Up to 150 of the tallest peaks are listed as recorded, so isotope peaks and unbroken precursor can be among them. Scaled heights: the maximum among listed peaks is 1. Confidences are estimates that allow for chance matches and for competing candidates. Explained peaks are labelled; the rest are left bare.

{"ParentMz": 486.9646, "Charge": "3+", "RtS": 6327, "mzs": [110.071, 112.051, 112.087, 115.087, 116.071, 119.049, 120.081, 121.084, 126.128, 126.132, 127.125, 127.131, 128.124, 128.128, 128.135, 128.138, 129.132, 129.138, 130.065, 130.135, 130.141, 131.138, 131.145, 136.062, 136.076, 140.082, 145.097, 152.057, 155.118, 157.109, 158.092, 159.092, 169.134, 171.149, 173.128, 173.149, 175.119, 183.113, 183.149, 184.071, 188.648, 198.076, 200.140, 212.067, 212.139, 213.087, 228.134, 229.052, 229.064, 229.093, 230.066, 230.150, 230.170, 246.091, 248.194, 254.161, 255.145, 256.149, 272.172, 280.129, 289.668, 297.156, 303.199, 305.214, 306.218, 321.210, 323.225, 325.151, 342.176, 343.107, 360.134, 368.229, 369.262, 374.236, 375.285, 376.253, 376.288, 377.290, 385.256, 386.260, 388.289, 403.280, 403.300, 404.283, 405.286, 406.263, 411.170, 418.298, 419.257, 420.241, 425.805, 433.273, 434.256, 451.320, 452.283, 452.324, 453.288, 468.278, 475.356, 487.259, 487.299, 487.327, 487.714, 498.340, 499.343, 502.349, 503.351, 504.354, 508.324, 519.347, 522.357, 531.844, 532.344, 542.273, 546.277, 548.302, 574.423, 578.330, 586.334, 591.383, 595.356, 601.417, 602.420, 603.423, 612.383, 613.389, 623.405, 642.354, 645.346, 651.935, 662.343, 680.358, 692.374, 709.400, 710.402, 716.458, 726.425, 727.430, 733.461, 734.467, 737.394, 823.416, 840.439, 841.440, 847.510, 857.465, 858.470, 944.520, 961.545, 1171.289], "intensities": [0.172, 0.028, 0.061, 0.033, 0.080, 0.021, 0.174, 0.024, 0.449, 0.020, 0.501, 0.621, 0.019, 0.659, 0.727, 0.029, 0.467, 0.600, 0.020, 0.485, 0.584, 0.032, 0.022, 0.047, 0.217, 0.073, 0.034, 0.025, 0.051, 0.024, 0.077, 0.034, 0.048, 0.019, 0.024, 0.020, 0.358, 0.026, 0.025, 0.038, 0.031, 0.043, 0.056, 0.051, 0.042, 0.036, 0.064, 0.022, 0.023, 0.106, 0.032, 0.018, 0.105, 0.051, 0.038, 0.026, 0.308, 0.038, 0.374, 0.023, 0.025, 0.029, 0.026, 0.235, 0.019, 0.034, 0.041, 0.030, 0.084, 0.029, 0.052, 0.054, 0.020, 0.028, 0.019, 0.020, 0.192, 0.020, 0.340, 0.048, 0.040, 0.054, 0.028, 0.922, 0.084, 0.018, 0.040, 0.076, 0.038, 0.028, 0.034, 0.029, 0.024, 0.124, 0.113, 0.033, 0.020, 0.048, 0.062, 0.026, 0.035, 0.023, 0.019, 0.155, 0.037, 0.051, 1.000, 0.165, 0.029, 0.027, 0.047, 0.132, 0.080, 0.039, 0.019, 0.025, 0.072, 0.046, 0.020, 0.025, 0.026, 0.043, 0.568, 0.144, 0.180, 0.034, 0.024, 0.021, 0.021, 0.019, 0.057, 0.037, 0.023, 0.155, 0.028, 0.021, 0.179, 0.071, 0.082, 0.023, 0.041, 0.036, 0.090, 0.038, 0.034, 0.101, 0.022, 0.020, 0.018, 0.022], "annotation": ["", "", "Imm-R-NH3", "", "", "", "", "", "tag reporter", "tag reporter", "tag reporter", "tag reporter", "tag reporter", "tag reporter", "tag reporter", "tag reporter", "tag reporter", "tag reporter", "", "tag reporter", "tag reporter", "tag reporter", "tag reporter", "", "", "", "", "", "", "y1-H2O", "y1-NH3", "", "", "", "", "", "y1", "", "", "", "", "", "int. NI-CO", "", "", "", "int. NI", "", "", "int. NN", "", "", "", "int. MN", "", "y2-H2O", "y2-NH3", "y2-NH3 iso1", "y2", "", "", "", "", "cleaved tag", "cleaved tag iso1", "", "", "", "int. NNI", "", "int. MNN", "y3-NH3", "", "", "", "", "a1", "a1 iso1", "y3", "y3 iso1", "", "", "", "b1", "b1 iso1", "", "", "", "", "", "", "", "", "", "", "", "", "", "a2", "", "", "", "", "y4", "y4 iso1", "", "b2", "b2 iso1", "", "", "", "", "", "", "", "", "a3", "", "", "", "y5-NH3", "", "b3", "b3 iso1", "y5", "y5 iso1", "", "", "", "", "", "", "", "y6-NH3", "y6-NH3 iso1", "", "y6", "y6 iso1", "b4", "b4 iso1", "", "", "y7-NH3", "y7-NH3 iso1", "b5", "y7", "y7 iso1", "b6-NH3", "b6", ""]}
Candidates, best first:
  [+304.2071]-VVVMNNILPR (prob. 99%)
Mods: a TMTpro tag on the N-terminus | Calculated monoisotopic mass: 1457.8713 Da | Share of listed intensity explained: 76% | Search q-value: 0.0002 | From protein: Phosphatidylinositol 4-phosphate 5-kinase type-1 gamma (PIP5K1C, O60331) | Location: 235-244 | Species: Homo sapiens

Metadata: Derived from Homo sapiens. Peptides were generated by digestion with trypsin. Precursors were fragmented using HCD; instrument: Orbitrap Exploris 480.